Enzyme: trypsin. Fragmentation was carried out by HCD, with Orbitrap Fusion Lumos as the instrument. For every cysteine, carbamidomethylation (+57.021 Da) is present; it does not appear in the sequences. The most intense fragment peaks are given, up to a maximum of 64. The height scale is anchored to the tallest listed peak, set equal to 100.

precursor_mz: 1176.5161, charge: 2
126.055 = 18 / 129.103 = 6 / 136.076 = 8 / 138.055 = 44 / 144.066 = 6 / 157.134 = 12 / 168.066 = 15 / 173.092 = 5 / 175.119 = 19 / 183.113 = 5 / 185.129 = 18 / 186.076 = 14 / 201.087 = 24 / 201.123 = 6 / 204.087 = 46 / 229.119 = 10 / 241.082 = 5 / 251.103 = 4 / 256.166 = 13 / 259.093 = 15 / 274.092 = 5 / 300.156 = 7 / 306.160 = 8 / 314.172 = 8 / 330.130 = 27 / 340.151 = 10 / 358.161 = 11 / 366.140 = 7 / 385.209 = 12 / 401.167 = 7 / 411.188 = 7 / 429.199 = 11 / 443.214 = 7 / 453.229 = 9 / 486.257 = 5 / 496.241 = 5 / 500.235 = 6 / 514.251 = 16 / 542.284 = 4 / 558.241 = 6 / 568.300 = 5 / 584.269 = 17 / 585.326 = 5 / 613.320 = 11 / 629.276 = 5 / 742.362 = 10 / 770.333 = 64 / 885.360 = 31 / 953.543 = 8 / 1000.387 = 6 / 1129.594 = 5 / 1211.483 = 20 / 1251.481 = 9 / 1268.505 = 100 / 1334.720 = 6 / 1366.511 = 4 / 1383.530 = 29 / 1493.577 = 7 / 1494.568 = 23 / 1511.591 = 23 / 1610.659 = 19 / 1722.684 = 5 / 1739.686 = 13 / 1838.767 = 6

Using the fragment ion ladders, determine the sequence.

The precursor at m/z 1176.5161 with charge 2+ has a neutral mass of 2351.018 Da.

y ions, from the C-terminus, starting at water plus a proton (19.018):
y1 175.119: +156.101 = R
y2 306.160: +131.041 = M
y3 453.229: +147.069 = F
y4 584.269: +131.040 = M
y? 770.333: +186.064 = a gap that fits W, or A + D, or E + G (order open)
y? 885.360: +115.027 = D
y? 1000.387: +115.027 = D
y? 1211.483: +211.096 = a gap that fits N + P (order open)
y? 1268.505: +57.022 = G
y? 1383.530: +115.025 = D
y? 1511.591: +128.061 = Q
y? 1610.659: +99.068 = V
y? 1838.767: +228.108 = a gap that fits D + L/I, or E + V, or M + P (order open)
The last y ion falls 513.26 short of MH+, which corresponds to an unassigned stretch

The b ions, taken from the N-terminus, build up from a proton (1.007):
b2 185.129: +184.122 = a gap that fits A + L/I (order open)
b3 256.166: +71.037 = A
b4 385.209: +129.043 = E
b5 514.251: +129.042 = E
b6 613.320: +99.069 = V
b7 742.362: +129.042 = E

Result: <184.122>AEEVEVQDG<211.096>DD<186.064>MFMR, incomplete where a mass is shown.

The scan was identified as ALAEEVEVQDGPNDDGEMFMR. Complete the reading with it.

Gap 184.122 -> AL (184.121)
Gap 211.096 -> PN (211.096)
Gap 186.064 -> GE (186.064)
The peptide's calculated mass is 2351.005 Da.

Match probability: 0.99
Peak labels: {"175.119": "y1 +R", "306.160": "y2 +M", "453.229": "y3 +F", "584.269": "y4 +M", "770.333": "y6 +GE", "885.360": "y7 +D", "1000.387": "y8 +D", "1211.483": "y10 +PN", "1268.505": "y11 +G", "1383.530": "y12 +D", "1511.591": "y13 +Q", "1610.659": "y14 +V", "1838.767": "y16 +VE", "185.129": "b2 +AL", "256.166": "b3 +A", "385.209": "b4 +E", "514.251": "b5 +E", "613.320": "b6 +V", "742.362": "b7 +E", "1251.481": "y11-NH3", "1366.511": "y12-NH3", "1493.577": "y13-H2O", "1494.568": "y13-NH3", "1722.684": "y15-NH3", "496.241": "b5-H2O", "157.134": "a2", "486.257": "a5", "585.326": "a6", "173.092": "int(AE-CO)", "201.087": "int(AE)", "201.123": "int(EV-CO)", "229.119": "int(EV)", "241.082": "int(EE-H2O)", "259.093": "int(EE)", "314.172": "int(LAE)", "330.130": "int(AEE)", "340.151": "int(EEV-H2O)", "358.161": "int(EEV)", "429.199": "int(AEEV)", "443.214": "int(LAEE)"}